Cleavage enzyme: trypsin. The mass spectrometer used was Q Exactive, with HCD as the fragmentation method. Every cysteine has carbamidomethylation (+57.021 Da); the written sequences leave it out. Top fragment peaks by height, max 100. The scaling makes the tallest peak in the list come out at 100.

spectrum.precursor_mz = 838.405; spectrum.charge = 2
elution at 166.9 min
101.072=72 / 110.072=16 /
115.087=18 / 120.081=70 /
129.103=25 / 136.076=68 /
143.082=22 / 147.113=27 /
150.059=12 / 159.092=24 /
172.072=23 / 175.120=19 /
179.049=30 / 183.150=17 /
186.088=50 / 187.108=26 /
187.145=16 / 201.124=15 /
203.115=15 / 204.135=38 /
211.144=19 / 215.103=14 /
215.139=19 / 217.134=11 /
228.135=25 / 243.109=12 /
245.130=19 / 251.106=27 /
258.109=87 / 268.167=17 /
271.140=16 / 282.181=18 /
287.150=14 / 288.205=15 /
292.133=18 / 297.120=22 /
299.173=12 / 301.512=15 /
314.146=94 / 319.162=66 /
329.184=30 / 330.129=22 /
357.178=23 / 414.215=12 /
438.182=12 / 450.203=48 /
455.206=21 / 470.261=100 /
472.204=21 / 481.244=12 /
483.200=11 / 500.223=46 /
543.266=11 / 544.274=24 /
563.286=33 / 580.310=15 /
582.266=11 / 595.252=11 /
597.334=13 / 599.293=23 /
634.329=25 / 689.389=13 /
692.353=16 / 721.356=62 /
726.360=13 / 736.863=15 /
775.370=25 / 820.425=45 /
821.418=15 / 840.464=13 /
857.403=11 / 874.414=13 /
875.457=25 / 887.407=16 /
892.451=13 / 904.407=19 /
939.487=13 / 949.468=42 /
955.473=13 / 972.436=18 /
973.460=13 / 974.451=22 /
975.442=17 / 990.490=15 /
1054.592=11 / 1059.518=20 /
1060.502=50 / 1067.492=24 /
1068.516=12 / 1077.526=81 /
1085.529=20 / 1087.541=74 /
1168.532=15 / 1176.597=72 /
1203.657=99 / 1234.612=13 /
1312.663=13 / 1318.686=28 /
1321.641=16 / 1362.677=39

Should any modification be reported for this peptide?
Nope.

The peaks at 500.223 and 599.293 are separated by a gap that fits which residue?
Here the gap is 99.070, a match for valine (V) with its residue mass of 99.068.

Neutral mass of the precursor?
Subtract 1.00728 from the m/z and multiply the result by 2: 1674.795 Da.

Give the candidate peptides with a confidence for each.
ANQWVQEVSALMDGK - high

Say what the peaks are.
ion	m/z
imm. Q	101.07
y1-18	129.10
y1	147.11
imm. W	159.09
b2	186.09
y2-17	187.11
y2	204.14
b3-17	297.12
b3	314.15
y3	319.16
int. VQE	357.18
int. QWV	414.22
y4	450.20
b4-17	483.20
b4	500.22
y5	563.29
b5-17	582.27
b5	599.29
y6	634.33
y7	721.36
y13-18^2	736.86
y8	820.43
y9	949.47
b8	955.47
y10-18	1059.52
y10-17	1060.50
y10	1077.53
y11	1176.60
y12	1362.68

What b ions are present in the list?
b2, b3, b4, b5 and b8.

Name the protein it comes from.
Alanine--tRNA ligase (AARS1, A0A8V0ZSD4, Gallus gallus), residues 964 to 978.